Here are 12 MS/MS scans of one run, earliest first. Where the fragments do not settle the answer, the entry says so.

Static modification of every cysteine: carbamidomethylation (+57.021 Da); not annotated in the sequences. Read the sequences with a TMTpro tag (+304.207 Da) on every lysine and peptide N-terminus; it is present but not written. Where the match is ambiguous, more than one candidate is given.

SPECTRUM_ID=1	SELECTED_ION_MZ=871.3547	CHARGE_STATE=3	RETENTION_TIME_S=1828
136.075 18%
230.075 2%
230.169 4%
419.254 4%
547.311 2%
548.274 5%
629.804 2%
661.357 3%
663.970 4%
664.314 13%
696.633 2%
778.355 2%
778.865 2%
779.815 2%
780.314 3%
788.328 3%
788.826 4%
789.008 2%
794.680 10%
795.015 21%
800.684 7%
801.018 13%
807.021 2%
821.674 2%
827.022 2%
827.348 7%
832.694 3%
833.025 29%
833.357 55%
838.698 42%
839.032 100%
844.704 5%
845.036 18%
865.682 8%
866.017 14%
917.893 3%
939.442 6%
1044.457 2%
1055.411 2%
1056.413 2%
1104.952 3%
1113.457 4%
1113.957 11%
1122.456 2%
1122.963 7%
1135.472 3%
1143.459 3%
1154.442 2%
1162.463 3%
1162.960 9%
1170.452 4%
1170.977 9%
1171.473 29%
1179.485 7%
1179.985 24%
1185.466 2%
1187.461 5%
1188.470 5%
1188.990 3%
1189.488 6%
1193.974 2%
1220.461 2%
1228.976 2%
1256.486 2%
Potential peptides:
* NQGGYDRYS(ph)GGNYRDNYDN (99%)
Chemical formula: C100[13C]7H152N31[15N]2O42P
Calculated monoisotopic mass: 2611.0686 Da
Peak identities: 839.032 -> precursor-H3PO4^3 isotope | 838.698 -> precursor-H3PO4^3 | 136.075 -> Y immonium | 866.017 -> precursor-NH3^3 isotope | 664.314 -> b9-H3PO4^2 | 865.682 -> precursor-NH3^3 | 827.348 -> b12^2 | 939.442 -> b6 | 1188.470 -> y10 isotope | 548.274 -> b7^2 | 1187.461 -> y10 | 788.826 -> y13-H3PO4^2 isotope | 419.254 -> b1 | 788.328 -> y13-H3PO4^2 | 661.357 -> b4 | 1256.486 -> y11-H3PO4 | 1056.413 -> y8-H2O isotope | 629.804 -> b8^2 | 230.075 -> y2-H2O | 1055.411 -> y8-H2O | 778.355 -> b12-H3PO4^2 | 547.311 -> b2

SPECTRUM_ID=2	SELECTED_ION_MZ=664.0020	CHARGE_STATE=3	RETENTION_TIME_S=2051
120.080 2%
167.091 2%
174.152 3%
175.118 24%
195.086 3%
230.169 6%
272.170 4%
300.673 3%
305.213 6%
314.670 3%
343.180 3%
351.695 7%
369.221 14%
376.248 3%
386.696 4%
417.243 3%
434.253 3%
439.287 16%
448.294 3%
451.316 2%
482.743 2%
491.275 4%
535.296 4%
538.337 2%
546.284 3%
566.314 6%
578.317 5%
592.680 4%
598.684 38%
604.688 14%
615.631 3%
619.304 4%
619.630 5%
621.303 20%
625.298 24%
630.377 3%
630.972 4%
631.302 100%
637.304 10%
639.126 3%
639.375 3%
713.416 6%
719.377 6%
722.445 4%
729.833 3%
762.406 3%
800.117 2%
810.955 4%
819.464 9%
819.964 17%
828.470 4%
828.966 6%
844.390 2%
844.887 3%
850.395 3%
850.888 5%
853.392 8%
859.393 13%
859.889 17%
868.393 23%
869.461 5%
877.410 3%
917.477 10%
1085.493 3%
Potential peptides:
* AKS(ph)PTPSPS(ph)PPR (90%)
* AKS(ph)PTPS(ph)PSPPR (5%)
Chemical formula: C69[13C]14H140N18[15N]4O29P2
Calculated monoisotopic mass: 1988.9983 Da
Peak identities, assuming the first: 175.118 -> y1 | 439.287 -> b3-H3PO4^2 | 369.221 -> y3 | 917.477 -> y9-H3PO4 | 719.377 -> y7-H3PO4 | 305.213 -> intact tag | 578.317 -> b5-H2O^2 | 535.296 -> y5-H3PO4 | 272.170 -> y2 | 762.406 -> b9-H3PO4^2 | 630.377 -> b7-H3PO4^2 | 376.248 -> b1 | 538.337 -> b5-H3PO4^2

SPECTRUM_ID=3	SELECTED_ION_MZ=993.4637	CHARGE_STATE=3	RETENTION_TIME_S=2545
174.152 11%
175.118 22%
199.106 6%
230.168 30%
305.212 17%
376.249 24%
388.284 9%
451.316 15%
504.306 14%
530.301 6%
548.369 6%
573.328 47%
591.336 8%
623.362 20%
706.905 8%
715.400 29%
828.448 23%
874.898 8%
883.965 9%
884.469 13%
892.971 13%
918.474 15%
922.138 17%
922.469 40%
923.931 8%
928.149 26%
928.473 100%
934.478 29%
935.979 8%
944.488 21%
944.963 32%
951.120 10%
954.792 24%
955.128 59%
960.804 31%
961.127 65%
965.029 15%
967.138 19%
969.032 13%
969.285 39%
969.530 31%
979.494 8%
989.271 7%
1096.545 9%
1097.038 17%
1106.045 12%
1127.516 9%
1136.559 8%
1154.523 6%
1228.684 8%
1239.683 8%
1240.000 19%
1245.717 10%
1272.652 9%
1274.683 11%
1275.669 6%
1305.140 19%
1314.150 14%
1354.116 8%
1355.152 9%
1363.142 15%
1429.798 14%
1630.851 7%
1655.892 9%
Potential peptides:
* AQS(ph)PSS(ph)GDEPEPSPGKENAGLR (35%)
* AQS(ph)PS(ph)SGDEPEPSPGKENAGLR (30%)
* AQSPS(ph)S(ph)GDEPEPSPGKENAGLR (25%)
Peak identities, assuming the first: 573.328 -> b3-H3PO4 | 960.804 -> precursor-H3PO4^3 | 715.400 -> y11^2 | 376.249 -> b1 | 828.448 -> y13^2 | 175.118 -> y1 | 623.362 -> y9^2 | 305.212 -> intact tag | 504.306 -> b2 | 1429.798 -> y11 | 892.971 -> y14^2 | 884.469 -> y14-H2O^2 isotope | 1245.717 -> y9 | 1655.892 -> y13 | 883.965 -> y14-H2O^2 | 1228.684 -> y9-NH3 | 530.301 -> y5

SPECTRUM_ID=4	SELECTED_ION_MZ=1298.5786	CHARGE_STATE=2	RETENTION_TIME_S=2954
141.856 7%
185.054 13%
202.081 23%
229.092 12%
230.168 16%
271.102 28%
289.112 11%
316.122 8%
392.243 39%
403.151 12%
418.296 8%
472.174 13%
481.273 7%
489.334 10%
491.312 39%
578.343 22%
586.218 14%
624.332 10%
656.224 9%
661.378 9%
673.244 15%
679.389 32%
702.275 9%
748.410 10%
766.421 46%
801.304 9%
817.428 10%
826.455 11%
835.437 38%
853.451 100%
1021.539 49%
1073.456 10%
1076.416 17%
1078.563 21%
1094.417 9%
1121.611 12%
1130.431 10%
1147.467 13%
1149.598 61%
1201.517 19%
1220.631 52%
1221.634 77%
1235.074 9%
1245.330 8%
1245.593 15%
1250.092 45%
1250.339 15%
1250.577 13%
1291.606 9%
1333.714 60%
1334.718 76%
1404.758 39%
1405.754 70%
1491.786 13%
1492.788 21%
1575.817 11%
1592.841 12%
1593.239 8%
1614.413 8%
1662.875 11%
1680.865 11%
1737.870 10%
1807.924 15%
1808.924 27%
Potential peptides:
* SVSTSSPAGAAIASTSGASNNSSS(ph)N (75%)
* SVSTSSPAGAAIASTSGASNNSS(ph)SN (10%)
* SVSTSSPAGAAIASTSGASNNS(ph)SSN (5%)
Peak identities, assuming the first: 853.451 -> b6 | 1221.634 -> b11 isotope | 1334.718 -> b12 isotope | 1149.598 -> b10 | 1333.714 -> b12 | 1220.631 -> b11 | 1021.539 -> b8 | 766.421 -> b5 | 1404.758 -> b13 | 491.312 -> b2 | 392.243 -> b1 | 835.437 -> b6-H2O | 679.389 -> b4 | 1808.924 -> b18 isotope | 202.081 -> y2-H3PO4 | 578.343 -> b3 | 1078.563 -> b9 | 1492.788 -> b14 isotope | 1807.924 -> b18 | 1491.786 -> b14 | 403.151 -> internal SNNS | 1592.841 -> b15 | 1121.611 -> a10 | 229.092 -> internal NN | 289.112 -> y3-H3PO4 | 748.410 -> b5-H2O | 661.378 -> b4-H2O | 1094.417 -> y12-H3PO4 | 316.122 -> internal SNN | 481.273 -> internal PAGAAI

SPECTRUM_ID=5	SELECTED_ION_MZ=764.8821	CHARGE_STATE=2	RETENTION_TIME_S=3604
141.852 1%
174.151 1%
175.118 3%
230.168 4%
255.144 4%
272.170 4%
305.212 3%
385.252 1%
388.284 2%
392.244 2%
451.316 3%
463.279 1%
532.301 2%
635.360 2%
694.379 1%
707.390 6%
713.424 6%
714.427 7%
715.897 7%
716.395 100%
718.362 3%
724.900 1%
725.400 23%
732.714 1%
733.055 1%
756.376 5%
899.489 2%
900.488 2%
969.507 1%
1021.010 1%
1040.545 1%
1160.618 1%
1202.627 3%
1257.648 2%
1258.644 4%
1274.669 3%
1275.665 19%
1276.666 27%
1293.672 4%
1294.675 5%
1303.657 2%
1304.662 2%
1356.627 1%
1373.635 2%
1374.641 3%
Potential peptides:
* SAS(ph)ADNLTLPR (90%)
Chemical formula: C55[13C]7H107N16[15N]2O24P
Calculated monoisotopic mass: 1527.7619 Da
Peak identities: 715.897 -> precursor-H3PO4^2 | 713.424 -> y6 | 756.376 -> precursor-NH3^2 | 272.170 -> y2 | 255.144 -> y2-NH3 | 718.362 -> b5-H3PO4 | 175.118 -> y1 | 305.212 -> intact tag | 392.244 -> b1 | 899.489 -> y8 | 532.301 -> b3-H3PO4 | 385.252 -> y3 | 463.279 -> b2

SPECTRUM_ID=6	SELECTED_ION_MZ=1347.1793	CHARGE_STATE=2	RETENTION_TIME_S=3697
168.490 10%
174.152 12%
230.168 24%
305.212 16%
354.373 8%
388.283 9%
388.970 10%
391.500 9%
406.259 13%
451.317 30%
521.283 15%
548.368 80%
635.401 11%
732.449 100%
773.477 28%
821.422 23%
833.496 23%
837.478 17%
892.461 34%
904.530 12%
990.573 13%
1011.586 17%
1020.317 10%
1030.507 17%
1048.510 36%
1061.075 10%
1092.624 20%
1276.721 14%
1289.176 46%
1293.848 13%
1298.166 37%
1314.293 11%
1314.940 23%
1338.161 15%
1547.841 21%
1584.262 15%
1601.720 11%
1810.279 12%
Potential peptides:
* TDNSVASS(ph)PSSAISTATPSPK (80%)
* TDNSVAS(ph)SPSSAISTATPSPK (15%)
Peak identities, assuming the first: 732.449 -> y4 | 548.368 -> y2 | 1298.166 -> precursor-H3PO4^2 | 1048.510 -> b8-H3PO4 | 892.461 -> b6 | 451.317 -> y1 | 821.422 -> b5 | 833.496 -> y5 | 1547.841 -> y13 | 1092.624 -> y8 | 305.212 -> intact tag | 1338.161 -> precursor-H2O^2 | 521.283 -> b2 | 1276.721 -> y10 | 406.259 -> b1 | 904.530 -> y6 | 1601.720 -> b13 | 635.401 -> y3

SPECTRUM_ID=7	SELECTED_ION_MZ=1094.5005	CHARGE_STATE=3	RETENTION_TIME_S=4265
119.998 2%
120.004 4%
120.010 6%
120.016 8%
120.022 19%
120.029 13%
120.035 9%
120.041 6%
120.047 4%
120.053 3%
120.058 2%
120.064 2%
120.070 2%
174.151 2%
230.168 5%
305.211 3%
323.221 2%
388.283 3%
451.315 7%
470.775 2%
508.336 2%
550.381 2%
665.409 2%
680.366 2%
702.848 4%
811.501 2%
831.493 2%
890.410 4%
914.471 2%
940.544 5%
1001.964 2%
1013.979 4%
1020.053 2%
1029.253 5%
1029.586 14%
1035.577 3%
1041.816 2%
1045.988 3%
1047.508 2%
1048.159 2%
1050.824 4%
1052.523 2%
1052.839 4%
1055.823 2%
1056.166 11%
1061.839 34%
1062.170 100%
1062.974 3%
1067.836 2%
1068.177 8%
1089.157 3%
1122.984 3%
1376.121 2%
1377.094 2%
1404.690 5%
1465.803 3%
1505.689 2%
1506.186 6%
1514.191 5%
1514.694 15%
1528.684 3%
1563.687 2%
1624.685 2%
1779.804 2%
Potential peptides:
* ENVEYIEREES(ph)DGEYDEFGRK (85%)
* something else (15%)
Chemical formula: C126[13C]14H212N31[15N]4O53P
Calculated monoisotopic mass: 3280.5058 Da
Peak identities: 1062.170 -> precursor-H3PO4^3 isotope | 1061.839 -> precursor-H3PO4^3 | 451.315 -> y1 | 1404.690 -> y9 | 940.544 -> y5 | 890.410 -> b12-H3PO4^2 | 702.848 -> y9^2 | 305.211 -> intact tag | 470.775 -> y5^2 | 1779.804 -> b12-H3PO4 | 1001.964 -> y14-H3PO4^2 | 811.501 -> y4

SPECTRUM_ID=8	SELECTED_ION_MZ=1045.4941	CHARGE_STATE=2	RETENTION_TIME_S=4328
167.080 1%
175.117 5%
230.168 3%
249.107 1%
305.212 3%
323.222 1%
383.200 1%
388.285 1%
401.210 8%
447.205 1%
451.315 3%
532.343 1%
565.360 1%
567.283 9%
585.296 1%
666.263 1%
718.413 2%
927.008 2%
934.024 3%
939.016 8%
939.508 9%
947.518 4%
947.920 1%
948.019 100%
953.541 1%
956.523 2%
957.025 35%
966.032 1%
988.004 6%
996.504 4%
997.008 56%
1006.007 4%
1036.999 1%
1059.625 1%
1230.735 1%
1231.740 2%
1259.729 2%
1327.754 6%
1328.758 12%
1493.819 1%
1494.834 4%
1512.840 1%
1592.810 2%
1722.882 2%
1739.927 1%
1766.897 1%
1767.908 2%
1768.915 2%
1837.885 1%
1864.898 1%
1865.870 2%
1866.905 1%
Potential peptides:
* ARGEIGGLSLS(ph)PS(ph)PER (70%)
* ARGEIGGLS(ph)LSPS(ph)PER (15%)
* something else (15%)
Peak identities, assuming the first: 567.283 -> y5-H3PO4 | 401.210 -> y3 | 1327.754 -> b11-H3PO4 | 175.117 -> y1 | 996.504 -> precursor-H3PO4^2 | 305.212 -> intact tag | 718.413 -> b4 | 383.200 -> y3-H2O | 1036.999 -> precursor-NH3^2 | 532.343 -> b2

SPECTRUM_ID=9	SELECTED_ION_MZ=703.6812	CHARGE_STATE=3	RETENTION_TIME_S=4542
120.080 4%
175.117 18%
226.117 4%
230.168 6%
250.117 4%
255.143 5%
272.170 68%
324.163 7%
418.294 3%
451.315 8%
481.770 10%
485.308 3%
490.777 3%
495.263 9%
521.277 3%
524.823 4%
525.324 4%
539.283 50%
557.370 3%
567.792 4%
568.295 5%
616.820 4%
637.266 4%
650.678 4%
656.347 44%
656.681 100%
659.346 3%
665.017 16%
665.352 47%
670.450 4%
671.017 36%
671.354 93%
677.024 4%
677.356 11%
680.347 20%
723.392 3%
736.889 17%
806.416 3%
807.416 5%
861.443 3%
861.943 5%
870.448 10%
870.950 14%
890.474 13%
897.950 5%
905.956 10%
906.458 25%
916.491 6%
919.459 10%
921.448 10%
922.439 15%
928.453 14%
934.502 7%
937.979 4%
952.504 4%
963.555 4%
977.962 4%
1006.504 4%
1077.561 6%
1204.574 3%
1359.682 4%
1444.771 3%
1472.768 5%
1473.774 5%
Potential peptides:
* LRLCDDGPQLPTS(ph)PR (98%)
Chemical formula: C80[13C]7H147N24[15N]2O30PS
Calculated monoisotopic mass: 2108.0410 Da
Peak identities: 272.170 -> y2 | 539.283 -> b6^2 | 671.017 -> precursor-H3PO4^3 | 680.347 -> b9^2 | 175.117 -> y1 | 736.889 -> b10^2 | 870.950 -> b13-H3PO4^2 isotope | 481.770 -> b5^2 | 870.448 -> b13-H3PO4^2 | 934.502 -> y9-H3PO4 | 1077.561 -> b6 | 255.143 -> y2-NH3 | 568.295 -> b7^2 isotope | 1473.774 -> b10 isotope | 1472.768 -> b10 | 567.792 -> b7^2 | 670.450 -> b3-NH3 | 637.266 -> y5 | 226.117 -> internal PQ | 1359.682 -> b9 | 418.294 -> b1 | 1444.771 -> a10 | 557.370 -> b2-NH3

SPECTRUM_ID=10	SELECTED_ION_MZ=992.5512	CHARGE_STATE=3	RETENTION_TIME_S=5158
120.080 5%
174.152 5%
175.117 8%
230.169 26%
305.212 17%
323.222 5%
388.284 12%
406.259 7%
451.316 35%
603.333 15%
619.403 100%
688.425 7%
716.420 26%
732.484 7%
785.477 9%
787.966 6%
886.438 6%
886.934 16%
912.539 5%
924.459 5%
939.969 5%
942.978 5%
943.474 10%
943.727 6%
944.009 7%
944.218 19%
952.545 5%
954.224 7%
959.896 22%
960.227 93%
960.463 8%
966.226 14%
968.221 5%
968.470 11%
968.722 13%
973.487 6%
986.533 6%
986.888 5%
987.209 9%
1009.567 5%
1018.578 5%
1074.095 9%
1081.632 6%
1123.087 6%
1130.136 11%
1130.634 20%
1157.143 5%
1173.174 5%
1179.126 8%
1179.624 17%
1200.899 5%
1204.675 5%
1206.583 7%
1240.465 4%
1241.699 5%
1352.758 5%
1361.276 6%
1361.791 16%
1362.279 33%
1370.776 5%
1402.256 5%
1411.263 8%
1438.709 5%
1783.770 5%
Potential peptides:
* TQS(ph)LPVTEKVTENQIPAK (98%)
Chemical formula: C110[13C]21H223N26[15N]6O42P
Calculated monoisotopic mass: 2974.6562 Da
Peak identities: 619.403 -> y3 | 451.316 -> y1 | 716.420 -> b4-H3PO4 | 959.896 -> precursor-H3PO4^3 | 1130.634 -> b15-H3PO4^2 isotope | 305.212 -> intact tag | 1179.624 -> b15^2 isotope | 603.333 -> b3-H3PO4 | 1130.136 -> b15-H3PO4^2 | 1179.126 -> b15^2 | 406.259 -> b1 | 732.484 -> y4 | 1081.632 -> y14^2 | 787.966 -> b9-H3PO4^2 | 1204.675 -> y8 | 952.545 -> b12-H3PO4^2 | 912.539 -> b6-H3PO4 | 1009.567 -> b13-H3PO4^2

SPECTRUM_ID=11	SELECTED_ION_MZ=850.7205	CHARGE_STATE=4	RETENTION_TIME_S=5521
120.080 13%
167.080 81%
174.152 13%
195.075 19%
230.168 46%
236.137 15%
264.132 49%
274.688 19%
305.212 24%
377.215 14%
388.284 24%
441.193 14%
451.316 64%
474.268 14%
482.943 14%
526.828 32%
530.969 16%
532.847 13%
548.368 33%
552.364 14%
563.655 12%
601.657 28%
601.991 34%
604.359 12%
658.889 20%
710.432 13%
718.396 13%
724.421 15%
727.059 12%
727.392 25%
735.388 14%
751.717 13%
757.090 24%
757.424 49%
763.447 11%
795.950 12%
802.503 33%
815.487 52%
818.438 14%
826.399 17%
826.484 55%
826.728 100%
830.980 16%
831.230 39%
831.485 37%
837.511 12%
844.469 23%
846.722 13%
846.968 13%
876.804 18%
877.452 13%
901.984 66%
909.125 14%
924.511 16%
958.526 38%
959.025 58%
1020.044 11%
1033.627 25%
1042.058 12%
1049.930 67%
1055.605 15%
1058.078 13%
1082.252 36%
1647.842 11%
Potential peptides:
* EVSKPVGGAEGVEVPRS(ph)PVLLCK (90%)
Chemical formula: C129[13C]21H255N32[15N]6O45PS
Calculated monoisotopic mass: 3398.8818 Da
Peak identities: 451.316 -> y1 | 526.828 -> b4^2 | 727.392 -> y9^2 | 1033.627 -> y6 | 305.212 -> intact tag | 924.511 -> b13^2 | 724.421 -> y3 | 837.511 -> y4

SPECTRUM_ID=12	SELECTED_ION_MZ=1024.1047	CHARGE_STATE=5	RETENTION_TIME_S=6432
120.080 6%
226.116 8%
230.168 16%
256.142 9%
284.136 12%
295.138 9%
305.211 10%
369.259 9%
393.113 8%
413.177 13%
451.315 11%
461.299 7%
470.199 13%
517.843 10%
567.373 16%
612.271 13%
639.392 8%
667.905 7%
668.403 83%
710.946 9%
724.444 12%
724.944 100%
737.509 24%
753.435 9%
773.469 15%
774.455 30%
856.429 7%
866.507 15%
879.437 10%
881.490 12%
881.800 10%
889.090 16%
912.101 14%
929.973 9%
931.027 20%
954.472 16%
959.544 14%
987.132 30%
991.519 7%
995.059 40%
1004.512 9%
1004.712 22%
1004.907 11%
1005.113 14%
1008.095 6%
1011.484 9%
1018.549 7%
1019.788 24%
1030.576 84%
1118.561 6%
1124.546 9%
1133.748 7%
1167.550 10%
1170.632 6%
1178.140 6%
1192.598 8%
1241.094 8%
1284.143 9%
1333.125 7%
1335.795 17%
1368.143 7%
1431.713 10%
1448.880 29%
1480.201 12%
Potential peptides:
* KPSLVSDLPWEGAAPQS(ph)PSFSGSEDSGS(ph)PKHQNSTK (75%)
* KPSLVSDLPWEGAAPQS(ph)PSFSGSEDS(ph)GSPKHQNSTK (15%)
* KPSLVSDLPWEGAAPQS(ph)PSFSGS(ph)EDSGSPKHQNSTK (5%)
Peak identities, assuming the first: 724.944 -> b8^2 | 1030.576 -> b14^2 | 668.403 -> b7^2 | 995.059 -> b13^2 | 774.455 -> y8^2 | 1448.880 -> b8 | 1019.788 -> y22^3 | 737.509 -> b1 | 1004.712 -> precursor-H3PO4^5 isotope | 931.027 -> b11^2 | 1335.795 -> b7 | 889.090 -> y19^3 | 567.373 -> b5^2 | 866.507 -> b10^2 | 773.469 -> b9^2 | 1005.113 -> precursor-H3PO4^5 3rd isotope | 959.544 -> b12^2 | 470.199 -> internal PWEG | 612.271 -> internal PWEGAA | 413.177 -> internal PWE | 284.136 -> internal PW | 881.490 -> y5 | 1480.201 -> y22-H3PO4^2 | 1004.907 -> precursor-H3PO4^5 2nd isotope | 451.315 -> y1 | 305.211 -> intact tag | 517.843 -> b4^2 | 1167.550 -> y16^2 | 1004.512 -> precursor-H3PO4^5 | 256.142 -> internal PW-CO | 1284.143 -> y19-H3PO4^2 | 753.435 -> y4 | 369.259 -> b1^2 | 929.973 -> y11^2 | 393.113 -> internal PQS(ph) | 639.392 -> y3 | 226.116 -> internal PQ | 1241.094 -> y17^2 | 461.299 -> b3^2 | 1018.549 -> y6 | 1333.125 -> y19^2 | 1133.748 -> b5 | 120.080 -> F immonium | 1118.561 -> y16-H3PO4^2

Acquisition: Species listed for the study: Homo sapiens and Bos taurus. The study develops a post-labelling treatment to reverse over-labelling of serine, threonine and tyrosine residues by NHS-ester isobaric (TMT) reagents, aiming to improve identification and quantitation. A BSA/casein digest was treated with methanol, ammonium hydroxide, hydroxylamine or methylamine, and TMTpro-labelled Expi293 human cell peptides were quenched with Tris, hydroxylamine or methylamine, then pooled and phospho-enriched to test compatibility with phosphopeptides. The sample: strain: Expi293; material: cell line tryptic peptides; treatment: pooled quench conditions; extract: phosphopeptide enriched (Zr IMAC); pooled channels: Tris, hydroxylamine, methylamine quench. Cleaved with trypsin. Note that the data were acquired on Orbitrap Ascend with HCD fragmentation.